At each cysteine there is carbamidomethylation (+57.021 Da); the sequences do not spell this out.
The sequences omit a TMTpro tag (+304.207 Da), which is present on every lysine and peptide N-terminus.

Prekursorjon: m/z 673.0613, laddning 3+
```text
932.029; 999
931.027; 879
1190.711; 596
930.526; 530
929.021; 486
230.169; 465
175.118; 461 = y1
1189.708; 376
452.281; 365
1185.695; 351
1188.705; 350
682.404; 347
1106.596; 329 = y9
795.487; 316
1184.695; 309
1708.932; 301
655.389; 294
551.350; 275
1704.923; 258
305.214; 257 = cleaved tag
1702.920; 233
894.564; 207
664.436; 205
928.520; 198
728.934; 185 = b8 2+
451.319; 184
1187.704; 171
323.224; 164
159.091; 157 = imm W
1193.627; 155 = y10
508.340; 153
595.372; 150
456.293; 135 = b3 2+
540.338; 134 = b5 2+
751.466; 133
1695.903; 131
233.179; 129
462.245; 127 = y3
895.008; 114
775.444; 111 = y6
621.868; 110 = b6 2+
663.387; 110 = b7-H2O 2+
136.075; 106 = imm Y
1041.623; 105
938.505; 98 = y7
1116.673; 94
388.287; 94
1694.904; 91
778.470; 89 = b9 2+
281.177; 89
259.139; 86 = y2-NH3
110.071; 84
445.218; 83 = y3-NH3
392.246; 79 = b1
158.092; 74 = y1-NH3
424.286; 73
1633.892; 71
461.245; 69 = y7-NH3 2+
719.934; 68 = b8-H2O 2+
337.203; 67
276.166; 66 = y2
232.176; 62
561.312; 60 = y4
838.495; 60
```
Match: SKSPAYTLVWTR
Match probability: 99%
PTMs: only the fixed ones | Formula: C81[13C]14H151N19[15N]4O24 | Calculated monoisotopic mass: 2016.1653 Da | Mass error: -1.6 ppm | Cleavages seen: 9 of 11 | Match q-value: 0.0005 | Protein match: Basement membrane-specific heparan sulfate proteoglycan core protein (HSPG2, P98160) | Taxon: Homo sapiens | Observed mass: 2016.162 Da
Further peaks fit a co-eluting peptide: FVLSSGK (2+), giving y1 = 451.32, y2 = 508.34, b2 = 551.35, y3 = 595.37, b3 = 664.44, y4 = 682.40, b4 = 751.47, y5 = 795.49, b5 = 838.50

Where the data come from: Origin (species): Homo sapiens. The peptides result from digestion with trypsin. Instrument: Orbitrap Exploris 480, HCD.